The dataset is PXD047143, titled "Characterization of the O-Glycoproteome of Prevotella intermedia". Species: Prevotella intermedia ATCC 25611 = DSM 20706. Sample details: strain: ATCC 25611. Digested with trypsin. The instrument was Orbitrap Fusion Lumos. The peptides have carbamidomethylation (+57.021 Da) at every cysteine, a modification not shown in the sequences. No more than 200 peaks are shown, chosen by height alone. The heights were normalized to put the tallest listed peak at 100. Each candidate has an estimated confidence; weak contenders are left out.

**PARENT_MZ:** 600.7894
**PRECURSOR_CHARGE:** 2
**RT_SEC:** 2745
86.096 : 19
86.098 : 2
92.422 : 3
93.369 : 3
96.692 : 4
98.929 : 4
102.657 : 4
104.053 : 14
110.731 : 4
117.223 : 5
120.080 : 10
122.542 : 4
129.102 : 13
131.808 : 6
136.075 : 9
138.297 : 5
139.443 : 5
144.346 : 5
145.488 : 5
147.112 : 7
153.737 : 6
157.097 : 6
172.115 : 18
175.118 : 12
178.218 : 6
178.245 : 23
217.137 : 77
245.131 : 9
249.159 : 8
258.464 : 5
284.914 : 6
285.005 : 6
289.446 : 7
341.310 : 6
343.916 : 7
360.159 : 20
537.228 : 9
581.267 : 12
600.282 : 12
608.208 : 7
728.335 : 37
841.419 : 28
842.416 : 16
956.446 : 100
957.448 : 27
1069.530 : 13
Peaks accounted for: 175.118 y1, 581.267 y4, 728.335 y5, 841.419 y6, 956.446 y7, 1069.530 y8, 245.131 b2, 360.159 b3, 217.137 a2, 86.096 L/I immonium, 104.053 M immonium, 120.080 F immonium, 136.075 Y immonium, 842.416 y6 isotope, 957.448 y7 isotope
Best candidate: MIDLFNYER 0.99
Mods: none | Chemical formula: C54H81N13O16S | Error: -0.2 ppm | Share of listed intensity explained: 66% | Precursor neutral mass: 1199.564 Da | Order not fixed by the main ion series: N6-E8